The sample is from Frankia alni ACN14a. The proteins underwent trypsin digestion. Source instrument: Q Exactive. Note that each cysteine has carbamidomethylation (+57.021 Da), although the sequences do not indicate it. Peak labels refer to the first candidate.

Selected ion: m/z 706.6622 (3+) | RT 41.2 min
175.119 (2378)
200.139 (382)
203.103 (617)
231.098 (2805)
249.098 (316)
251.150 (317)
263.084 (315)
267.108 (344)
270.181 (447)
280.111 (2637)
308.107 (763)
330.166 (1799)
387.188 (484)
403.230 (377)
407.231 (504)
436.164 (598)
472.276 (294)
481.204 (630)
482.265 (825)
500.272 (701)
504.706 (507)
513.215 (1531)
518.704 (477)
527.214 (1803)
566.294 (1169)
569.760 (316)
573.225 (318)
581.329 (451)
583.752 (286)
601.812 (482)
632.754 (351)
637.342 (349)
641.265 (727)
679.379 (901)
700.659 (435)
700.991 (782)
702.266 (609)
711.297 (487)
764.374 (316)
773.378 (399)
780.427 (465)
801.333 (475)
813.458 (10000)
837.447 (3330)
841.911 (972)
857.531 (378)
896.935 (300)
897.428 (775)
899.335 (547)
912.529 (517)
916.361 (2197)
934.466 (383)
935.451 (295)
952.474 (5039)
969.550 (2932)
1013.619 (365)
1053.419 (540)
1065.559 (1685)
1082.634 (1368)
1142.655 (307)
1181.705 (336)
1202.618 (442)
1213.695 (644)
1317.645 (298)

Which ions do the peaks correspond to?
175.12 [y1], 403.23 [y3], 566.29 [y4], 679.38 [y5], 780.43 [y6], 837.45 [y7], 952.47 [y8], 1065.56 [y9], 1202.62 [y10], 601.81 [y10²⁺], 1317.65 [y11], 773.38 [y13²⁺], 841.91 [y14²⁺], 308.11 [b2], 436.16 [b3], 573.23 [b4], 702.27 [b5], 801.33 [b6], 916.36 [b7], 1053.42 [b8], 527.21 [b8²⁺], 583.75 [b9²⁺], 641.27 [b10²⁺], 934.47 [y8-H2O], 935.45 [y8-NH3], 764.37 [y13-H2O²⁺], 896.94 [y15-H2O²⁺], 897.43 [y15-NH3²⁺], 899.34 [b7-NH3], 518.70 [b8-NH3²⁺], 632.75 [b10-NH3²⁺], 711.30 [b12-H2O²⁺], 280.11 [a2], 700.66 [precursor-H2O³⁺], 700.99 [precursor-NH3³⁺], 249.10 [internal HE-H2O], 251.15 [internal HL], 267.11 [internal HE], 387.19 [internal LDGT], 481.20 [internal HEVD]

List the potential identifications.
CFQHEVDHLDGTLYLDR [99%]

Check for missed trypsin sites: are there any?
None.